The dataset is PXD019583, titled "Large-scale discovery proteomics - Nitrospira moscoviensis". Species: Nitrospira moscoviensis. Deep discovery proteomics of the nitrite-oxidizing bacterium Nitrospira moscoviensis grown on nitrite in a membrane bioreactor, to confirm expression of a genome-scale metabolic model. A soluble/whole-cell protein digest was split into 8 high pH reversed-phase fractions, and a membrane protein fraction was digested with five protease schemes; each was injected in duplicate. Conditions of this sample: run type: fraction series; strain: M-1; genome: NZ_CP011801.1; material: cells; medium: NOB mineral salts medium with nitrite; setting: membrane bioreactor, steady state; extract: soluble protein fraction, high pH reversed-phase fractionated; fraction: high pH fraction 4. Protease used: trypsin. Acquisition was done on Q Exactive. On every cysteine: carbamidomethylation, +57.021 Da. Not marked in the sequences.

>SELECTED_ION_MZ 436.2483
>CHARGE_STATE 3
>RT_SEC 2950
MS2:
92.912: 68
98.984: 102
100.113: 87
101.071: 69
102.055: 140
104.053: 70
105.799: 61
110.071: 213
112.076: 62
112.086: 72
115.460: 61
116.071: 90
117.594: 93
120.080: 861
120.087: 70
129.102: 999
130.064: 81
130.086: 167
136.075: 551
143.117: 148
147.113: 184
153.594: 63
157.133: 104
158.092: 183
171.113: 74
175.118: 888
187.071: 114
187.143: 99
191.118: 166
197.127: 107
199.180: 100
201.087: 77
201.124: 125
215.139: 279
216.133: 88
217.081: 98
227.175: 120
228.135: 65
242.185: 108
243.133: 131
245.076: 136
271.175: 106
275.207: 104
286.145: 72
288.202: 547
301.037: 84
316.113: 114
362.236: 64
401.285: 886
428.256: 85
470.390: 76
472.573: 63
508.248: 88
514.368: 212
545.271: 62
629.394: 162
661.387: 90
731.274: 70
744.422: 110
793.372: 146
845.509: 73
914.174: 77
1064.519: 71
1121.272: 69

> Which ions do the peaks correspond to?
112.086: immonium R-NH3
136.075: immonium Y
158.092: y(1)-NH3
175.118: y(1)
242.185: b(2)
271.175: y(2)-NH3
288.202: y(2)
401.285: y(3)
514.368: y(4)
629.394: y(5)
744.422: y(6)
793.372: b(7)

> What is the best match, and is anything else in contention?
IKASYDDIILR [almost certain, 98%]

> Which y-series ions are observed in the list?
y1, y2, y3, y4, y5 and y6.

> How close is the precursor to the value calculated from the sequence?
Calculated m/z: 436.2504; error: -4.7 ppm.

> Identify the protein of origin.
Putative Polysaccharide export protein (NITMOv2_3416, A0A0K2GFS0), residues 187 to 197.

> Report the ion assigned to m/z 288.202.
m/z 288.202 corresponds to y(2), i.e. the last 2 residues (LR), charge 1+.